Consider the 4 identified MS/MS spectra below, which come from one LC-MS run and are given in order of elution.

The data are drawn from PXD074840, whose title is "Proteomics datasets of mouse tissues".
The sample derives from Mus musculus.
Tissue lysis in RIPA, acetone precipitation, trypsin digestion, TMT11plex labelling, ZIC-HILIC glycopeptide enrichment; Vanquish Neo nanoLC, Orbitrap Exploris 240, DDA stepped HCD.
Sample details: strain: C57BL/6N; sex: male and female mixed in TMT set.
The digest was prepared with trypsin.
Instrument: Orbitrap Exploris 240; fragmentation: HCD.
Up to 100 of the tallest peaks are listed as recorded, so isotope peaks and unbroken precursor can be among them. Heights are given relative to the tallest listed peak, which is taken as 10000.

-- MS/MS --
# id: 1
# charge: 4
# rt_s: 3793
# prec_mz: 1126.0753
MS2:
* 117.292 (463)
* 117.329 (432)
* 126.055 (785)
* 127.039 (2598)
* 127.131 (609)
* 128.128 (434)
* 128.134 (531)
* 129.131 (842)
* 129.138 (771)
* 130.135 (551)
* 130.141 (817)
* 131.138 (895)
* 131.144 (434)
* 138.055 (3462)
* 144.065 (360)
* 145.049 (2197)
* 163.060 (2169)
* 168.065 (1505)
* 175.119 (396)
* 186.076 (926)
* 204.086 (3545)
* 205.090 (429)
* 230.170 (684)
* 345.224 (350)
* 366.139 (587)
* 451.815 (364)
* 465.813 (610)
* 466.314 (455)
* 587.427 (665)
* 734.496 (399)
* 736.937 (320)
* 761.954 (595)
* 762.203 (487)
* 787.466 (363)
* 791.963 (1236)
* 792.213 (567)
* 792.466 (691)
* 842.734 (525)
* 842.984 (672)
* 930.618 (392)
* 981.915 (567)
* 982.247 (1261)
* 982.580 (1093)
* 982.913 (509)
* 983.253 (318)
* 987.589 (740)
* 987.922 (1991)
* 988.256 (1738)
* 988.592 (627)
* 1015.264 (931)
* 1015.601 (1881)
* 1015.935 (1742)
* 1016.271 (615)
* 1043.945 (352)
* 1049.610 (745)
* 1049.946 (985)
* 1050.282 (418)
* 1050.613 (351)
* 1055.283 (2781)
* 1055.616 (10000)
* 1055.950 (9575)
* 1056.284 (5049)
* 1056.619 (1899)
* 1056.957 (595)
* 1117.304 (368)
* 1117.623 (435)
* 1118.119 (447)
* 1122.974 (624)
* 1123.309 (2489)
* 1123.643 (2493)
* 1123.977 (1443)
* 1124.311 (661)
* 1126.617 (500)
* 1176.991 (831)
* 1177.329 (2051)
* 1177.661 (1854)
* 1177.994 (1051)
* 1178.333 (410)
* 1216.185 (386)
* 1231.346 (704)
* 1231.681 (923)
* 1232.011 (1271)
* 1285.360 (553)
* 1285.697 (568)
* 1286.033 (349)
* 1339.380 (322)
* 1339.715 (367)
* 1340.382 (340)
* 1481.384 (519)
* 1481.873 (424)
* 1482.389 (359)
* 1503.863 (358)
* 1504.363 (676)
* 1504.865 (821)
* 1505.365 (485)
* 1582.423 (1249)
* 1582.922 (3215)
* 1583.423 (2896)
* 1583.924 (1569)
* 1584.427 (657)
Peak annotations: 175.119 y1; 345.224 y3; 787.466 y7; 587.427 b1; 734.496 b2; 930.618 b4; 465.813 b4²⁺; 138.055 HexNAc fragment oxonium; 144.065 HexNAc fragment oxonium; 168.065 HexNAc-2H2O oxonium; 186.076 HexNAc-H2O oxonium; 204.086 HexNAc oxonium; 366.139 HexHexNAc oxonium; 987.589 Y0³⁺; 1055.283 Y1³⁺; 1122.974 Y2³⁺; 1176.991 Y3³⁺; 1582.423 Y1²⁺; 230.170 tag ion; 127.131 tag reporter; 128.128 tag reporter; 128.134 tag reporter; 129.131 tag reporter; 129.138 tag reporter; 130.135 tag reporter; 130.141 tag reporter; 131.138 tag reporter; 131.144 tag reporter; 205.090 HexNAc oxonium M+1; 466.314 b4²⁺ M+1; 987.922 Y0³⁺ M+1; 988.256 Y0³⁺ M+2; 988.592 Y0³⁺ M+3; 1055.616 Y1³⁺ M+1; 1055.950 Y1³⁺ M+2; 1056.284 Y1³⁺ M+3; 1177.329 Y3³⁺ M+1; 1177.661 Y3³⁺ M+2; 1177.994 Y3³⁺ M+3; 1582.922 Y1²⁺ M+1; 1583.423 Y1²⁺ M+2; 1583.924 Y1²⁺ M+3
Hits:
  (tmt)-K(tmt)FPVPFQK(tmt)EN(HexNAc2Hex7)VTATLVELGR - 90%
PTMs: a TMT 6/10/11-plex tag on the N-terminus, a TMT 6/10/11-plex tag on K1, a TMT 6/10/11-plex tag on K8 and an N-glycan of composition HexNAc2Hex7 on N10
Calculated monoisotopic mass: 4500.2753 Da
Observed mass: 4500.272 Da

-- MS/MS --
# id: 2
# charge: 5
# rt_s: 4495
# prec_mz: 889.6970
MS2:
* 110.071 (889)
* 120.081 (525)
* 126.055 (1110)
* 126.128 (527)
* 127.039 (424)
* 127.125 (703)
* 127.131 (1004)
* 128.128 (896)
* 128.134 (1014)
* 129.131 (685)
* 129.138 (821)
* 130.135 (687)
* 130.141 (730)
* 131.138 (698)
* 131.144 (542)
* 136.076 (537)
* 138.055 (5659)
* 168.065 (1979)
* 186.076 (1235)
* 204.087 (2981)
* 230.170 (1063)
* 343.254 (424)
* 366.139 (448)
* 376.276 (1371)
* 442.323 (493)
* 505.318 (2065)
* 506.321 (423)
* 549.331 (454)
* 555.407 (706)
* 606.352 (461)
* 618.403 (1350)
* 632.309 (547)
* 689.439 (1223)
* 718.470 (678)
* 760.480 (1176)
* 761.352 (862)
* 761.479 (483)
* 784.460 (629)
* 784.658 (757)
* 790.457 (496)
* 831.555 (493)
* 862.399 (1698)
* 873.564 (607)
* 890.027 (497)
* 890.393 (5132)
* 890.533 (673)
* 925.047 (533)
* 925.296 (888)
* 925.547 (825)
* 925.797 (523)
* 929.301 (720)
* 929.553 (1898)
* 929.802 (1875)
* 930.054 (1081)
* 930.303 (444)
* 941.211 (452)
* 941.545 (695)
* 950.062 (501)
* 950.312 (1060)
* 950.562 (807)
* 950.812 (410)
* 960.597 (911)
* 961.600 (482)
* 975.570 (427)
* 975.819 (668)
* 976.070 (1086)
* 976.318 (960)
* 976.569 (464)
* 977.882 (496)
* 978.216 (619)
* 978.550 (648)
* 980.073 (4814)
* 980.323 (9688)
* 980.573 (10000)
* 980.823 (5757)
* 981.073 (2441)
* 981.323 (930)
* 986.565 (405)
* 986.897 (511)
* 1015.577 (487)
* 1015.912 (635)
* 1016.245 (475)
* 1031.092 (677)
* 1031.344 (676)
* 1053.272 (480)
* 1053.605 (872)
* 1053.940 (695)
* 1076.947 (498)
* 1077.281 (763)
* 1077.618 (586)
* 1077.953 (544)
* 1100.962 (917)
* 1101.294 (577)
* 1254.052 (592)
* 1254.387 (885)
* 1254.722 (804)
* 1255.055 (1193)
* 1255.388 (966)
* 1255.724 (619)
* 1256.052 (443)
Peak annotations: 376.276 y1; 505.318 y2; 618.403 y3; 689.439 y4; 760.480 y5; 873.564 y6; 343.254 b1; 442.323 b2; 555.407 b3; 718.470 b4; 831.555 b5; 960.597 b6; 549.331 b7²⁺; 606.352 b8²⁺; 138.055 HexNAc fragment oxonium; 168.065 HexNAc-2H2O oxonium; 186.076 HexNAc-H2O oxonium; 204.087 HexNAc oxonium; 366.139 HexHexNAc oxonium; 929.301 Y0⁴⁺; 980.073 Y1⁴⁺; 110.071 imm(H); 136.076 imm(Y); 230.170 tag ion; 126.128 tag reporter; 127.125 tag reporter; 127.131 tag reporter; 128.128 tag reporter; 128.134 tag reporter; 129.131 tag reporter; 129.138 tag reporter; 130.135 tag reporter; 130.141 tag reporter; 131.138 tag reporter; 131.144 tag reporter; 506.321 y2 M+1; 761.479 y5 M+1; 929.553 Y0⁴⁺ M+1; 929.802 Y0⁴⁺ M+2; 930.054 Y0⁴⁺ M+3; 961.600 b6 M+1; 980.323 Y1⁴⁺ M+1; 980.573 Y1⁴⁺ M+2; 980.823 Y1⁴⁺ M+3
Hits:
  (tmt)-LVLYLEHNLEK(tmt)NSTK(tmt)EEILAALEK(tmt) plus an N-glycan near 730 Da; its composition is open - 90%
Observed mass: 4443.449 Da

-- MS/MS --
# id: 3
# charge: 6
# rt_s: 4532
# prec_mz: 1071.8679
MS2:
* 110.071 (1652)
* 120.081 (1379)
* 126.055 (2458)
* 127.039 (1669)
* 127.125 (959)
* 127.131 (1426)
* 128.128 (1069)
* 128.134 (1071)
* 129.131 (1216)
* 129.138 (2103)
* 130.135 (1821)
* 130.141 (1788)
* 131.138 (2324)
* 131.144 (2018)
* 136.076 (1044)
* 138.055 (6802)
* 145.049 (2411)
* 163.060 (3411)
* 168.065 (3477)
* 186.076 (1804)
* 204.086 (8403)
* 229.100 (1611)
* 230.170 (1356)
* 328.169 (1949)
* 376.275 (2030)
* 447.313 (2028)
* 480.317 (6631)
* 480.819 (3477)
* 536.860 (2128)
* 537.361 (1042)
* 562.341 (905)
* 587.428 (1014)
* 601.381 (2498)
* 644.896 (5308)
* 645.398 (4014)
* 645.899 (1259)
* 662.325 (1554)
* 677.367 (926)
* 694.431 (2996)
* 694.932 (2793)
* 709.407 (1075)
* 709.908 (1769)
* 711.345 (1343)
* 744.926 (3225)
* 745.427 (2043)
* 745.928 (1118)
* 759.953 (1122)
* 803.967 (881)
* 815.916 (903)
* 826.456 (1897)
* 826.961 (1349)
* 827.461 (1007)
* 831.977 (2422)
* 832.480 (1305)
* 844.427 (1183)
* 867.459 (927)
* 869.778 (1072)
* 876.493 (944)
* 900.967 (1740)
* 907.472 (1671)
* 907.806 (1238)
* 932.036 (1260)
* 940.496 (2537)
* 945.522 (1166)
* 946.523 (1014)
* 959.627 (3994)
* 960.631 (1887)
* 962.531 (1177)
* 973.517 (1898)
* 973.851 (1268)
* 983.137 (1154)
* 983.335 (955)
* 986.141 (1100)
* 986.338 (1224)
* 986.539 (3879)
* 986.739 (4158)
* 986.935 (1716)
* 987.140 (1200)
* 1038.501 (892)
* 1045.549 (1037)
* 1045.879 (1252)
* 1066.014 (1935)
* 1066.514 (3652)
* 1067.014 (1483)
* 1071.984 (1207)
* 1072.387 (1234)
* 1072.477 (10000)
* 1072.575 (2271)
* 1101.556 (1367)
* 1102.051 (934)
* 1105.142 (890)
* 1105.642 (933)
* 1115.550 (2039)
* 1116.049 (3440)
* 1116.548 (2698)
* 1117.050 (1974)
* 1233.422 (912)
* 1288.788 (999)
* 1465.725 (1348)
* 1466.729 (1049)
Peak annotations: 376.275 y1; 959.627 y4; 480.317 y4²⁺; 536.860 y5²⁺; 601.381 y6²⁺; 694.431 y8²⁺; 759.953 y9²⁺; 831.977 y11²⁺; 932.036 y13²⁺; 587.428 b1; 709.407 b8²⁺; 744.926 b9²⁺; 826.456 b10²⁺; 138.055 HexNAc fragment oxonium; 168.065 HexNAc-2H2O oxonium; 186.076 HexNAc-H2O oxonium; 204.086 HexNAc oxonium; 945.522 Y0⁵⁺; 986.141 Y1⁵⁺; 110.071 imm(H); 120.081 imm(F); 136.076 imm(Y); 230.170 tag ion; 127.125 tag reporter; 127.131 tag reporter; 128.128 tag reporter; 128.134 tag reporter; 129.131 tag reporter; 129.138 tag reporter; 130.135 tag reporter; 130.141 tag reporter; 131.138 tag reporter; 131.144 tag reporter; 480.819 y4²⁺ M+1; 537.361 y5²⁺ M+1; 694.932 y8²⁺ M+1; 709.908 b8²⁺ M+1; 745.427 b9²⁺ M+1; 745.928 b9²⁺ M+2; 826.961 b10²⁺ M+1; 827.461 b10²⁺ M+2; 832.480 y11²⁺ M+1; 960.631 y4 M+1; 986.338 Y1⁵⁺ M+1; 986.539 Y1⁵⁺ M+2; 986.739 Y1⁵⁺ M+3
Hits:
  (tmt)-K(tmt)PLSQEFEAYVN(HexNAc2Hex8)ASGEHGIVVFSLGSMVSEIPEK(tmt)K(tmt) - 90%
PTMs: a TMT 6/10/11-plex tag on the N-terminus, a TMT 6/10/11-plex tag on K1, an N-glycan of composition HexNAc2Hex8 on N12, a TMT 6/10/11-plex tag on K34 and a TMT 6/10/11-plex tag on K35
Calculated monoisotopic mass: 6425.1567 Da
Observed mass: 6425.164 Da

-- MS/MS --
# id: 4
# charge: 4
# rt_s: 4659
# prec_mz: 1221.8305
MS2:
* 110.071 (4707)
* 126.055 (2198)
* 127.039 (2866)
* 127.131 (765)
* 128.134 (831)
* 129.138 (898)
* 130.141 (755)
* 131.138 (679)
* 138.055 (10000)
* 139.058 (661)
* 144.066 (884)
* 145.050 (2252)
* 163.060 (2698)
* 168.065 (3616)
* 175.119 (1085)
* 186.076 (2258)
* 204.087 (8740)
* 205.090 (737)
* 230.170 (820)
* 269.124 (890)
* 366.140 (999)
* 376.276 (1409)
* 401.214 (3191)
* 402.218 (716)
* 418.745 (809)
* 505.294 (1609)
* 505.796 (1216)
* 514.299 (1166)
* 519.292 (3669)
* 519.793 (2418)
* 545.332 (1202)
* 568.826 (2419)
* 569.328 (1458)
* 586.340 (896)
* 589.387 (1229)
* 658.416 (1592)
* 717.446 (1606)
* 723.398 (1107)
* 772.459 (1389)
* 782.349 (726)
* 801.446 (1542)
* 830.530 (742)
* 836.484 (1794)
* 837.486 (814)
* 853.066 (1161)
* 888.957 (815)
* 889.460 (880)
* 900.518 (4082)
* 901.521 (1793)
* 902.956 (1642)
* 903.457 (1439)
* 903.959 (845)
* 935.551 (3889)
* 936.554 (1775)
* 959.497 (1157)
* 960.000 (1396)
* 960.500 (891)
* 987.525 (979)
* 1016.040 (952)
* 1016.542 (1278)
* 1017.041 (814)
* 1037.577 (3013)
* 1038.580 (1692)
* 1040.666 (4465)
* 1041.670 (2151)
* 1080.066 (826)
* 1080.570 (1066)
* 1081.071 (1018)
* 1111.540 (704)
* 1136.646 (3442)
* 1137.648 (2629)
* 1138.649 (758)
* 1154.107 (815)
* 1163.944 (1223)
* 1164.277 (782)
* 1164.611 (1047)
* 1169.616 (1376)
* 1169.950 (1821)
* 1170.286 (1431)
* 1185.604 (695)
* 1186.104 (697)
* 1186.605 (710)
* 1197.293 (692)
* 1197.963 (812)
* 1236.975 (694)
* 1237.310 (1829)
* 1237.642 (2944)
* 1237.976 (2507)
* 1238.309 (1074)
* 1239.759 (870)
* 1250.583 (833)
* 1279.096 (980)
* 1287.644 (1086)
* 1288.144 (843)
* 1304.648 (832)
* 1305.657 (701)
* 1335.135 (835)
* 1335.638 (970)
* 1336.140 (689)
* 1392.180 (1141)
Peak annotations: 175.119 y1; 401.214 y3; 514.299 y4; 801.446 y7; 987.525 y8; 1185.604 y20²⁺; 545.332 b3; 658.416 b4; 772.459 b5; 900.518 b6; 1037.577 b7; 519.292 b7²⁺; 1136.646 b8; 568.826 b8²⁺; 902.956 b14²⁺; 959.497 b15²⁺; 1016.040 b16²⁺; 1080.066 b17²⁺; 138.055 HexNAc fragment oxonium; 144.066 HexNAc fragment oxonium; 168.065 HexNAc-2H2O oxonium; 186.076 HexNAc-H2O oxonium; 204.087 HexNAc oxonium; 366.140 HexHexNAc oxonium; 1236.975 Y1³⁺; 110.071 imm(H); 230.170 tag ion; 127.131 tag reporter; 128.134 tag reporter; 129.138 tag reporter; 130.141 tag reporter; 131.138 tag reporter; 139.058 HexNAc fragment oxonium M+1; 205.090 HexNAc oxonium M+1; 402.218 y3 M+1; 519.793 b7²⁺ M+1; 569.328 b8²⁺ M+1; 901.521 b6 M+1; 903.457 b14²⁺ M+1; 903.959 b14²⁺ M+2; 960.000 b15²⁺ M+1; 960.500 b15²⁺ M+2; 1016.542 b16²⁺ M+1; 1017.041 b16²⁺ M+2; 1038.580 b7 M+1; 1080.570 b17²⁺ M+1; 1081.071 b17²⁺ M+2; 1137.648 b8 M+1; 1138.649 b8 M+2; 1186.104 y20²⁺ M+1; 1186.605 y20²⁺ M+2; 1237.310 Y1³⁺ M+1; 1237.642 Y1³⁺ M+2; 1237.976 Y1³⁺ M+3
Hits:
  (tmt)-AMLLNQHVPMESSHLLQFVN(HexNAc2Hex6)WSSLLPER - 90%
PTMs: a TMT 6/10/11-plex tag on the N-terminus and an N-glycan of composition HexNAc2Hex6 on N20
Calculated monoisotopic mass: 4883.2970 Da
Taxon: Mus musculus
Observed mass: 4883.293 Da